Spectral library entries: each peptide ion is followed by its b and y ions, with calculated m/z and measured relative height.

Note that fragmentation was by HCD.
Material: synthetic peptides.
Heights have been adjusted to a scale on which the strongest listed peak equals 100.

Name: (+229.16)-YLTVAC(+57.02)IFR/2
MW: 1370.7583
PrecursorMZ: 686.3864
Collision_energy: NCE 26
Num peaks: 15
175.119 87 y1
322.187 11 y2
393.234 100 b1
435.271 10 y3
506.318 61 b2
607.365 28 b3
666.339 32 y5
706.434 36 b4
765.408 20 y6
777.471 36 b5
866.455 69 y7
937.501 45 b6
979.539 80 y8
1050.586 60 b7
1197.654 39 b8

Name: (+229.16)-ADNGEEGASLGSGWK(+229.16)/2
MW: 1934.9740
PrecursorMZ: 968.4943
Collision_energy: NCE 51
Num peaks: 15
301.207 41 b1
376.276 32 y1
416.234 100 b2
530.277 27 b3
562.355 5 y2
587.299 24 b4
619.377 4 y3
706.409 2 y4
716.341 23 b5
763.430 2 y5
818.394 2 y14^2
845.384 11 b6
902.405 14 b7
973.442 3 b8
1060.474 1 b9

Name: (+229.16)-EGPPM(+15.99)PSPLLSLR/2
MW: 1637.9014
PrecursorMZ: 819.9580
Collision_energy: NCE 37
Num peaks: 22
175.119 57 y1
288.203 8 y2
349.732 1 y6^2
359.213 100 b1
375.235 11 y3
393.248 7 y7^2
416.234 83 b2
441.774 3 y8^2
488.319 6 y4
513.287 35 b3
610.340 4 b4
612.344 7 y11^2
698.456 30 y6
757.375 20 b5
785.488 8 y7
882.541 66 y8
941.460 11 b7
1126.629 6 y10
1151.597 3 b9
1223.682 5 y11
1280.703 8 y12
1464.797 3 b12

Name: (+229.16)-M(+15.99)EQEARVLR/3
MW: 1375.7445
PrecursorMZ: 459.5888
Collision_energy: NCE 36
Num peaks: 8
175.119 100 y1
272.190 5 y4^2
288.203 26 y2
307.708 87 y5^2
372.230 4 y6^2
377.206 8 b1
387.271 40 y3
436.259 17 y7^2

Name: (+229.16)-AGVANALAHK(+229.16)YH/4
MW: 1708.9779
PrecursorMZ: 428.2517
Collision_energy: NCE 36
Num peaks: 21
156.077 48 y1
271.824 1 y4^3
295.503 2 y5^3
301.207 12 b1
319.140 17 y2
338.703 8 y3^2
358.229 84 b2
407.232 31 y4^2
442.751 32 y5^2
457.297 100 b3
499.293 13 y6^2
518.977 2 b11^3
528.334 31 b4
534.811 12 y7^2
591.833 6 y8^2
627.351 2 y9^2
642.377 19 b5
676.398 17 y3
713.414 5 b6
813.457 6 y4
884.494 5 y5

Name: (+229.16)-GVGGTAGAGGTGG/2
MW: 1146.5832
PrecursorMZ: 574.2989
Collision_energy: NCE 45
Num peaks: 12
133.061 20 y2
234.108 9 y3
287.192 25 b1
386.260 28 b2
443.282 19 b3
500.303 36 b4
601.351 87 b5
672.388 41 b6
729.409 100 b7
800.446 19 b8
857.468 11 b9
914.489 3 b10

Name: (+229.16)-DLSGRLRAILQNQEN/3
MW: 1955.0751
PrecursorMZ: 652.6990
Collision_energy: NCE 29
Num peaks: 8
133.061 100 y1
345.197 100 b1
514.314 50 b7^2
726.946 50 b11^2
783.968 100 b12^2
806.450 50 y14^2
847.997 50 b13^2
912.518 50 b14^2